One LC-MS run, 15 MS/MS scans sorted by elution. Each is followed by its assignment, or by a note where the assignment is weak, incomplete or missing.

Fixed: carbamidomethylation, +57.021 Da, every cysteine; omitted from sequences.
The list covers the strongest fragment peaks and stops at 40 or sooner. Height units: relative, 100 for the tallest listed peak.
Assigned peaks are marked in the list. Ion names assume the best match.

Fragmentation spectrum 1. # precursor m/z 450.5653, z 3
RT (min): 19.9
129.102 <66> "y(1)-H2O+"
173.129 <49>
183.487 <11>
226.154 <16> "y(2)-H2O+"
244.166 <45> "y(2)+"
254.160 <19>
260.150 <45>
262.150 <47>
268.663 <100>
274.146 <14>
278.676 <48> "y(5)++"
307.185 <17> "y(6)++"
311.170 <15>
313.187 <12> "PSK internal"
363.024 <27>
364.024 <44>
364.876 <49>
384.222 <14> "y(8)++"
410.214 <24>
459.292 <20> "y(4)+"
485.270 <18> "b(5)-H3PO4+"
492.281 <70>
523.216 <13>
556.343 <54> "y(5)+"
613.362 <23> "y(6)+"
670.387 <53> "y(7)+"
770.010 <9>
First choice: KSLSS(+79.97)PGGPSKPK
Posterior probability: 0.40
Not ruled out: KSLS(+79.97)SPGGPSKPK, 0.35; KS(+79.97)LSSPGGPSKPK, 0.25
Measured neutral mass: 1348.674 Da

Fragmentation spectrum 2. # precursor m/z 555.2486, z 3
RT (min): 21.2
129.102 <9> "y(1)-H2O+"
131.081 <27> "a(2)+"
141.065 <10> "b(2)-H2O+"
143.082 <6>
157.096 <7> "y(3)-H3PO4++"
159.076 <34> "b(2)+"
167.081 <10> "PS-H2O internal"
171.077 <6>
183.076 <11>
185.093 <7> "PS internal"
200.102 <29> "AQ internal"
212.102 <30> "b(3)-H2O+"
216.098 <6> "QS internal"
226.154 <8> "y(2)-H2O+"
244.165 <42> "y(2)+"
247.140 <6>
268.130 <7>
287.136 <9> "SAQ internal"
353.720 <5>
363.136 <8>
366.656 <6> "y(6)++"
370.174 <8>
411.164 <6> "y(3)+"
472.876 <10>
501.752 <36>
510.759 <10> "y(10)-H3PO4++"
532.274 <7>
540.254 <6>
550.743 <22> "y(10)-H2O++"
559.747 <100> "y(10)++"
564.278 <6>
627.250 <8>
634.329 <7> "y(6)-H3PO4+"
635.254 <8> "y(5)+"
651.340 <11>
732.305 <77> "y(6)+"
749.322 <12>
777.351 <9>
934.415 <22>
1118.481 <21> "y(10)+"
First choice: ASAQSTPSTTPHSS(+79.97)PK
Posterior probability: 0.85
Elemental formula: C65H107N20O29P; Explained intensity: 73%; Measured neutral mass: 1662.724 Da

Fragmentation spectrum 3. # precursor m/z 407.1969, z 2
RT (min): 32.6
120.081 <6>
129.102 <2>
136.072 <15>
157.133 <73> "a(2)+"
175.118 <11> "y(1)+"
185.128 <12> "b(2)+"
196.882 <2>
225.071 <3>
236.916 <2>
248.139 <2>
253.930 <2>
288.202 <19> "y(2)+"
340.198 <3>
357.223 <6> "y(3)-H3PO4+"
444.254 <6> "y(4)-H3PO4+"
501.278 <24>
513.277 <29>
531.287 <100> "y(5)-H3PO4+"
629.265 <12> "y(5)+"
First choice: ALSSS(+79.97)LR
Posterior probability: 0.80
Not ruled out: ALSS(+79.97)SLR, 0.10; ALS(+79.97)SSLR, 0.05
Measured neutral mass: 812.379 Da

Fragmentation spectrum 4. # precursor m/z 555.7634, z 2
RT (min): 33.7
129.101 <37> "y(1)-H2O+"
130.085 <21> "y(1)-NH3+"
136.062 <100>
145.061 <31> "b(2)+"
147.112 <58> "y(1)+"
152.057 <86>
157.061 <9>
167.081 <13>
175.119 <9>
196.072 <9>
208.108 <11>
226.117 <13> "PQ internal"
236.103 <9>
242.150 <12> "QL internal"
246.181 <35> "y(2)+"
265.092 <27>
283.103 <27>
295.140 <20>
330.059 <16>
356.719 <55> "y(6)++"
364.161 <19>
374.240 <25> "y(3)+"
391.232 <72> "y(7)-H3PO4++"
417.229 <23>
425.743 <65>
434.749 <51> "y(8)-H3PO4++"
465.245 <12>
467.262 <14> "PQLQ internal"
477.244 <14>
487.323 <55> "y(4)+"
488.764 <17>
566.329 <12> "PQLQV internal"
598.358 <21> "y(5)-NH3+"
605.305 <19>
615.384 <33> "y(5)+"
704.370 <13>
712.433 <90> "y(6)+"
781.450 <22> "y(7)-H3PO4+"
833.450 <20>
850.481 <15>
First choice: GSSS(+79.97)PQLQVK
Posterior probability: 0.98
Elemental formula: C43H76N13O19P; Explained intensity: 54%; Measured neutral mass: 1109.512 Da

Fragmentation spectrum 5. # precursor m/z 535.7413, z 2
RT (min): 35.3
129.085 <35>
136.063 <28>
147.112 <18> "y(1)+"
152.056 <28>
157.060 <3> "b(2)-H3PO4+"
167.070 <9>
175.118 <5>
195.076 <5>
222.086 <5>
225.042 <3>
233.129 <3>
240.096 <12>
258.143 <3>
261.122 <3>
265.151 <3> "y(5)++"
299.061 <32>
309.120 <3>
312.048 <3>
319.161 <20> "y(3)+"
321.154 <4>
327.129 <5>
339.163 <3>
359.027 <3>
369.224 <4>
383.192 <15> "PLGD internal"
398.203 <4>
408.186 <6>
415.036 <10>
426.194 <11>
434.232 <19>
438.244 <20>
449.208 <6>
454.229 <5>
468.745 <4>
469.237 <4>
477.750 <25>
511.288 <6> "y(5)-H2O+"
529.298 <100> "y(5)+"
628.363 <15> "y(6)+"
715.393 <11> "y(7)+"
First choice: SS(+79.97)TSVPLGDK
Posterior probability: 0.50
Not ruled out: S(+79.97)STSVPLGDK, 0.45
Measured neutral mass: 1069.468 Da

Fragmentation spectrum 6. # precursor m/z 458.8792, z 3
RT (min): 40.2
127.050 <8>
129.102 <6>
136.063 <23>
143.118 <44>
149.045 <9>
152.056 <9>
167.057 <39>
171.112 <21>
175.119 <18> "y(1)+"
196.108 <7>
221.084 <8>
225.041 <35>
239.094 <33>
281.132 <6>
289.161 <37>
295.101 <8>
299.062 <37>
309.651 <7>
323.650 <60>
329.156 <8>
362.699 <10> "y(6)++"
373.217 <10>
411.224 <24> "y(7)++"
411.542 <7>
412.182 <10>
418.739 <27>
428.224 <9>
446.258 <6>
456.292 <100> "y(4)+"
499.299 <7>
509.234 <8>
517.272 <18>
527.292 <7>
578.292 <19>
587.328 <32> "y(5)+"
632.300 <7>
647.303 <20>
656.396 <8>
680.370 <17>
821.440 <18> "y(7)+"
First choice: TS(+79.97)PTSPHMPALR
Posterior probability: 0.65
Not ruled out: TSPTS(+79.97)PHMPALR, 0.15; T(+79.97)SPTSPHMPALR, 0.05
Measured neutral mass: 1373.616 Da

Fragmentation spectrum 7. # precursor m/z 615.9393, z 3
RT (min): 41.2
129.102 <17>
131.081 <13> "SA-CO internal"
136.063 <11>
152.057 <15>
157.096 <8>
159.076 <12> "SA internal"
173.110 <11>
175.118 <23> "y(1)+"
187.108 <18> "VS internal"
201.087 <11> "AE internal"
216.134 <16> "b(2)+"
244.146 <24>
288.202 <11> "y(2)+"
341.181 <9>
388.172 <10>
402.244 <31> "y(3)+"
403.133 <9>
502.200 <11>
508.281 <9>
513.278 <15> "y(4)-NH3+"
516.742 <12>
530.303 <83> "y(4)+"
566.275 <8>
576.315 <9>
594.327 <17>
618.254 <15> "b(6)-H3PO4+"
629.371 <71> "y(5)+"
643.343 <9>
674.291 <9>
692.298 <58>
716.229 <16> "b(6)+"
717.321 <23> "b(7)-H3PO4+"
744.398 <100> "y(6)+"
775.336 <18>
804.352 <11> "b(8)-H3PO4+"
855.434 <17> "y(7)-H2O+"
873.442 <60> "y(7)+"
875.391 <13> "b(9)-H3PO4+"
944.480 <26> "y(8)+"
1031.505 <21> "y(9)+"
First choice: SKS(+79.97)MSDVSAEDVQNLR
Posterior probability: 0.50
Not ruled out: SKSMS(+79.97)DVSAEDVQNLR, 0.45
Measured neutral mass: 1844.796 Da

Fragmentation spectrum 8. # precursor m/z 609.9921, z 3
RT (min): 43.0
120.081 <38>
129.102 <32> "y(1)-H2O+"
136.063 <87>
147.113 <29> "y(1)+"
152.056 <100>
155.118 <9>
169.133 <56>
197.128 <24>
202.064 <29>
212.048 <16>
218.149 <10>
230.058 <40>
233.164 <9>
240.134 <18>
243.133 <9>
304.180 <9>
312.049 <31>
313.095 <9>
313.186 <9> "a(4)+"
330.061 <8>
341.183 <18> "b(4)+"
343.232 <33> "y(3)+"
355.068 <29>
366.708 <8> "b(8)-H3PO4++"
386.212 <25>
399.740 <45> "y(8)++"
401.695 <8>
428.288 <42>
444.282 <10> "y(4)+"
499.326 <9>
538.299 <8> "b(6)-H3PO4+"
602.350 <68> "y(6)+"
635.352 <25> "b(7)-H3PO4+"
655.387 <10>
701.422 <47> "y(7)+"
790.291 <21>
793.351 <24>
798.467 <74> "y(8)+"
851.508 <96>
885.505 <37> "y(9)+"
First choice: SGPVKS(+79.97)PPLSPVGTTPVK
Posterior probability: 0.95
Elemental formula: C79H135N20O27P; Explained intensity: 37%; Measured neutral mass: 1826.954 Da

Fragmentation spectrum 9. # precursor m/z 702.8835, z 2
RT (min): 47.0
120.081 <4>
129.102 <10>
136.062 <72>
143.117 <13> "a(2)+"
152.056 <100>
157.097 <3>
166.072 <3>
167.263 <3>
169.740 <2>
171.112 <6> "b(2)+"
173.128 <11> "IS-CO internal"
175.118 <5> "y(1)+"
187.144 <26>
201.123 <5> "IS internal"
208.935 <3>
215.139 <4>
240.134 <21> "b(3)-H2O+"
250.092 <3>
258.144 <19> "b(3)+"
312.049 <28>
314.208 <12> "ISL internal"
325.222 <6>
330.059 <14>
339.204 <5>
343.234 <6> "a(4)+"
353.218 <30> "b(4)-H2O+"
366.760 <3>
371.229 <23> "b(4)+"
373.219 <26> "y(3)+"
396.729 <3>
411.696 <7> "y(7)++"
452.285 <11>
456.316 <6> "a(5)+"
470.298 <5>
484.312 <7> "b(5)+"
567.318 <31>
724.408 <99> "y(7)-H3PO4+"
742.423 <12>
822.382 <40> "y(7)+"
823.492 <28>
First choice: GISLIVPGKS(+79.97)PTR
Posterior probability: 0.99
Elemental formula: C59H106N17O20P; Explained intensity: 47%; Measured neutral mass: 1403.752 Da

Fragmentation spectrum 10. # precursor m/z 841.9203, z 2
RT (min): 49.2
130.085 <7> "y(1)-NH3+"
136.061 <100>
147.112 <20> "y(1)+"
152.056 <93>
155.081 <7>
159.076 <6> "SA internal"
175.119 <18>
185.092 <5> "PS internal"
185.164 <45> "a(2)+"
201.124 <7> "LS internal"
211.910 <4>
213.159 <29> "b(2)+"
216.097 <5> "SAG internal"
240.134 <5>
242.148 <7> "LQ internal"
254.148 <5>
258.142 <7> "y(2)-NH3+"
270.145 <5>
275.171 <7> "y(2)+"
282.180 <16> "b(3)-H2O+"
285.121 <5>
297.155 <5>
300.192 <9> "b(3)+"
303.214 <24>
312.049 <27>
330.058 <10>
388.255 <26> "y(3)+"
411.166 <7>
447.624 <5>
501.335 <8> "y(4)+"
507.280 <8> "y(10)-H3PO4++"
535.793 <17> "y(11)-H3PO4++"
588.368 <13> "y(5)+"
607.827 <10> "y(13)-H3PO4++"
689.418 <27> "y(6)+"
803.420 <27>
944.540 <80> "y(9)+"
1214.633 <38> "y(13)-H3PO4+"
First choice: VLSAGSGS(+79.97)PSATSILQK
Posterior probability: 0.60
Not ruled out: VLSAGS(+79.97)GSPSATSILQK, 0.35
Measured neutral mass: 1681.826 Da

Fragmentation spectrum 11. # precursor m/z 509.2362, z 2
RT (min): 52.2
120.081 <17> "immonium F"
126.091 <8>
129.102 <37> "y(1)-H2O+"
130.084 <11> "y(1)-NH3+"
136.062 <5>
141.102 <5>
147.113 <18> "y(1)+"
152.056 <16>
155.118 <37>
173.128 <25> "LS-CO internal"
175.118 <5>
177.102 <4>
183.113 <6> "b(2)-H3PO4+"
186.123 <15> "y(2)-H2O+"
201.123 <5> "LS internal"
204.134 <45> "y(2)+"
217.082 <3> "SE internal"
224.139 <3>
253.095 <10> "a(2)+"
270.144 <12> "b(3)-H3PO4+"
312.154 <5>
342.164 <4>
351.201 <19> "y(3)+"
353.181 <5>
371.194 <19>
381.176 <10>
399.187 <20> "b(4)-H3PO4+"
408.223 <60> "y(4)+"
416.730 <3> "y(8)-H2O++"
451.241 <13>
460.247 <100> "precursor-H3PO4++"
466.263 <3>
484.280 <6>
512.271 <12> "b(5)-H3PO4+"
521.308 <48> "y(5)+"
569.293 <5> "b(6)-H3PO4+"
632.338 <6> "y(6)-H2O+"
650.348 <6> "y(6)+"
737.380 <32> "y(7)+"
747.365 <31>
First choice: S(+79.97)LSEIGFGK
Posterior probability: 0.85
Not ruled out: SLS(+79.97)EIGFGK, 0.15
Elemental formula: C42H69N10O17P; Explained intensity: 74%; Measured neutral mass: 1016.458 Da

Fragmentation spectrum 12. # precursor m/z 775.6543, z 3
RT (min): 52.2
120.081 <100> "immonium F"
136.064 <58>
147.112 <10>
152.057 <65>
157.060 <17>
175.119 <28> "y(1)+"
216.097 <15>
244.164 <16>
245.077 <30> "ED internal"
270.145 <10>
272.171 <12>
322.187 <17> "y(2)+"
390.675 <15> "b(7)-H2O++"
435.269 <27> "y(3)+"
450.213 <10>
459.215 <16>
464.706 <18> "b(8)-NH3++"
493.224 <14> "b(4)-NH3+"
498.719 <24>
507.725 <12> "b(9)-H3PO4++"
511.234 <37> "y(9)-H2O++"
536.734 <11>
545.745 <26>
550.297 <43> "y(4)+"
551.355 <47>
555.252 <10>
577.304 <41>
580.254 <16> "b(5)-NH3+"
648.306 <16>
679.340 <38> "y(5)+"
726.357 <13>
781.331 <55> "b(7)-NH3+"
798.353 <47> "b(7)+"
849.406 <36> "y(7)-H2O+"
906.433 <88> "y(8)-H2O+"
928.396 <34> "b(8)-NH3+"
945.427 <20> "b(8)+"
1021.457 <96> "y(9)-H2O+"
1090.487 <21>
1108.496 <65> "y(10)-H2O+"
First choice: QLMHSSNFS(+79.97)SSN(+0.98)GSTEDLFR
Posterior probability: 0.65
Not ruled out: QLMHSSNFSSSNGS(+79.97)TEDLFR as its M+1 isotope, 0.15; QLMHSSNFSSSNGST(+79.97)EDLFR as its M+1 isotope, 0.05
Measured neutral mass: 2323.941 Da

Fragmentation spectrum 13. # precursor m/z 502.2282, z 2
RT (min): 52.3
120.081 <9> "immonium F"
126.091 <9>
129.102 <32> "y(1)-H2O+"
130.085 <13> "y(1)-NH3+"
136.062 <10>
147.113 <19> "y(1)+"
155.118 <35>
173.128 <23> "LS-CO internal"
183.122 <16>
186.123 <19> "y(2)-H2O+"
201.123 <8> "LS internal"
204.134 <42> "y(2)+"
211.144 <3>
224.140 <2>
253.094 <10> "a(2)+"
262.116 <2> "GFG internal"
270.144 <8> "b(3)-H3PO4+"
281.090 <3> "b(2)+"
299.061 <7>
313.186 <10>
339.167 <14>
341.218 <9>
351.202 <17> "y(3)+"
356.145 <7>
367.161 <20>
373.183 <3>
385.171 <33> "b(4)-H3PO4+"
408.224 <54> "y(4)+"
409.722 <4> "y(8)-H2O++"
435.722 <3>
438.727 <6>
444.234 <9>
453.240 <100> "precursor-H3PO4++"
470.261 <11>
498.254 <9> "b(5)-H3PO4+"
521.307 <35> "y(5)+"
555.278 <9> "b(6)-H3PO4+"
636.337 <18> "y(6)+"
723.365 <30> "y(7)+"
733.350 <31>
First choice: S(+79.97)LSDIGFGK
Posterior probability: 0.90
Not ruled out: SLS(+79.97)DIGFGK, 0.10
Elemental formula: C41H67N10O17P; Explained intensity: 71%; Measured neutral mass: 1002.442 Da

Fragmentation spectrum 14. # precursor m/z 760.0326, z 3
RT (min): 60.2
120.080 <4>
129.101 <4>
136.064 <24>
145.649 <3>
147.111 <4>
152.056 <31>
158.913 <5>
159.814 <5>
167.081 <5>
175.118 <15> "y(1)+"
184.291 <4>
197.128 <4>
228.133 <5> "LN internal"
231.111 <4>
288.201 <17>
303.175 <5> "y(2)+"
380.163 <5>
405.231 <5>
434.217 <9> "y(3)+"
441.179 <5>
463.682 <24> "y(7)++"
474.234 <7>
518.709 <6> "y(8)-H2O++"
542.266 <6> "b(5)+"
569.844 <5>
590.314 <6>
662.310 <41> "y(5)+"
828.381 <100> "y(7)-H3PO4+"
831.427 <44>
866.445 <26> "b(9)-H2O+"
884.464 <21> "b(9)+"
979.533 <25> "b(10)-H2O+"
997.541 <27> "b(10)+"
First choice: GAIYHGLATLLNQPS(+79.97)PMMQR
Posterior probability: 0.90
Elemental formula: C96H157N28O30PS2; Explained intensity: 62%; Measured neutral mass: 2277.076 Da

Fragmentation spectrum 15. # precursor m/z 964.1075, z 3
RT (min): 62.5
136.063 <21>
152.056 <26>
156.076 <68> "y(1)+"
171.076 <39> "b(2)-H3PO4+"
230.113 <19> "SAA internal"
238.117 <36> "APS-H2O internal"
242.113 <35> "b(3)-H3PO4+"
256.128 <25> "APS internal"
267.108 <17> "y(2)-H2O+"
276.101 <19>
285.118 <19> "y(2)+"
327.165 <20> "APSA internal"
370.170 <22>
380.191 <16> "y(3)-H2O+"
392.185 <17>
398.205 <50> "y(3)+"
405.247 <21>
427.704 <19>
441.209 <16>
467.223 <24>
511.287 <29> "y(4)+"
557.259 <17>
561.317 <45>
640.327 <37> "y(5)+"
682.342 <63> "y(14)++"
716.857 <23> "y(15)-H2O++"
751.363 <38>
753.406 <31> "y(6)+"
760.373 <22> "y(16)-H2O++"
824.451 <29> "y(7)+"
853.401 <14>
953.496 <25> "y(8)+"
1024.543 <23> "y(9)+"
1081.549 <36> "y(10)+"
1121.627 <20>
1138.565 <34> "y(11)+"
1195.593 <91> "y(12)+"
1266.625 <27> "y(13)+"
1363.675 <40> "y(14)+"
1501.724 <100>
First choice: S(+79.97)TAPSAAASASASAAASSPAGGGAEALELLEH
Posterior probability: 0.40
Not ruled out: STAPSAAASASASAAASS(+79.97)PAGGGAEALELLEH, 0.15; ST(+79.97)APSAAASASASAAASSPAGGGAEALELLEH, 0.10; STAPSAAAS(+79.97)ASASAAASSPAGGGAEALELLEH, 0.10
Measured neutral mass: 2889.301 Da

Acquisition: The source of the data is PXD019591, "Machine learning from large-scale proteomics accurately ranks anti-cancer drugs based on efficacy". The sample derives from Homo sapiens. The sample: material: cancer cell line. Digested with trypsin. The measurements were made on Q Exactive Plus.